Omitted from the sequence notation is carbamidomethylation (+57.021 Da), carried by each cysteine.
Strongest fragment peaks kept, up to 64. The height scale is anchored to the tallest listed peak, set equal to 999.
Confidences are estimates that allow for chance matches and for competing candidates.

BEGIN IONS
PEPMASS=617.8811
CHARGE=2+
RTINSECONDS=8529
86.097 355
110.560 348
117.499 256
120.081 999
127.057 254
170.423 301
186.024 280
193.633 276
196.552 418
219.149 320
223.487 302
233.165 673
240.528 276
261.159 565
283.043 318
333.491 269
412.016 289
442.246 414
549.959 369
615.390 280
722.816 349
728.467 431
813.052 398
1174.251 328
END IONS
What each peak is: y6 = 615.39, y7 +L = 728.47, b2 +FL = 261.16, a2 = 233.17, immonium L/I = 86.10, immonium F = 120.08
First choice: FLFVLINGALK (prob. 90%)
PTMs: none; Molecular formula: C62H99N13O13; Theoretical neutral mass: 1233.7485 Da; Intensity explained: 36%; Cleavages seen: 3 of 10; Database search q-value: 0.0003; Measured neutral mass: 1233.748 Da; Order taken from the database: F1-L2, F3-V4, I6-K11

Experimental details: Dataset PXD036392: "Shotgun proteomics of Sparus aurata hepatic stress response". Species sampled: Sparus aurata. Sample conditions: material: liver; trial: overcrowding; time: 54 days. Proteolysis was carried out with trypsin. What were the spectra measured on? Q Exactive.